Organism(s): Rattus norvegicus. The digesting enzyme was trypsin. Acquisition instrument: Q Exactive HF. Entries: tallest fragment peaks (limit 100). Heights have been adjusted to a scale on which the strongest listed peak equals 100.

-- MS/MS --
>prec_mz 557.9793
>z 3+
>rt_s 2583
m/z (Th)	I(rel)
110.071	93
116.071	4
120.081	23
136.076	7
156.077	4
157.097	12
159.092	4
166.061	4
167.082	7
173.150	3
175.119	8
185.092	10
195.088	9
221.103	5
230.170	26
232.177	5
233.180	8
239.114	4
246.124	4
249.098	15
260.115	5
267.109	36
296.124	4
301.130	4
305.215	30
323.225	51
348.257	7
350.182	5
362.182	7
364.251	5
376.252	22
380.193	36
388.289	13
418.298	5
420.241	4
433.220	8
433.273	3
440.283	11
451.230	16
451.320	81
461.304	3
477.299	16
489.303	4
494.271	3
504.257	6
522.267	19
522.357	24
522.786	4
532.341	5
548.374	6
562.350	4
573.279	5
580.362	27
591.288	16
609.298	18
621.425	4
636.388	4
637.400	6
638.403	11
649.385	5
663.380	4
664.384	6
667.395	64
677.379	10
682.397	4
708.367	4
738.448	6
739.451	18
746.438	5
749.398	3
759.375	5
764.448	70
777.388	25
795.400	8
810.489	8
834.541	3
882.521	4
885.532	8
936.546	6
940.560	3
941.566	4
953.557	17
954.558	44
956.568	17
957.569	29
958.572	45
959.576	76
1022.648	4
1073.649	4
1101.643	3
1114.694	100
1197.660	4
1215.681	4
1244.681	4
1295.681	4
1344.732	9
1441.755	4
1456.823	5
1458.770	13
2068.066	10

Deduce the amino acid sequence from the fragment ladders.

Neutral precursor mass: 1670.916 Da, from m/z 557.9793 at charge 3+.

Reading the y ions from the C-terminus, with water plus a proton (19.018) as the start:
y1 451.320: +432.302 = K(+304.21)
y2 580.362: +129.042 = E
y3 667.395: +87.033 = S
y4 764.448: +97.053 = P
From the final y ion to the whole peptide (MH+): 907.48 = a gap (residues unknown)

Here is the b series, read from the N-terminus and starting from a proton (1.007):
b2 267.109: +266.102 = maybe E + H; order not shown
b3 380.193: +113.084 = L/I
b4 451.230: +71.037 = A
b5 522.267: +71.037 = A
b6 609.298: +87.031 = S
b7 708.367: +99.069 = V
b8 795.400: +87.033 = S

The complement of y 764.448 lies 113.08 from b 795.400: L/I

Result: <gap 266.102>LAASVSLPSEK[TMTpro], incomplete where a mass is shown. L is written for L/I.

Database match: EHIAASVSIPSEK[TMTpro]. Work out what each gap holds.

266.102 Da is EH, whose residues add up to 266.102.
Its calculated mass is 1670.916 Da, and the precursor gives 1670.916.

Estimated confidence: 99%
Identified fragments:
110.071,imm(H)
451.320,y1
764.448,y4
667.395,y3
267.109,b2
380.193,b3
305.215,tag ion
580.362,y2
777.388,b8-H2O
522.267,b5
609.298,b6
591.288,b6-H2O
451.230,b4
249.098,b2-H2O
795.400,b8
433.220,b4-H2O
362.182,b3-H2O
504.257,b5-H2O
649.385,y3-H2O
746.438,y4-H2O
239.114,a2
708.367,b7
562.350,y2-H2O
494.271,b10-H2O 2+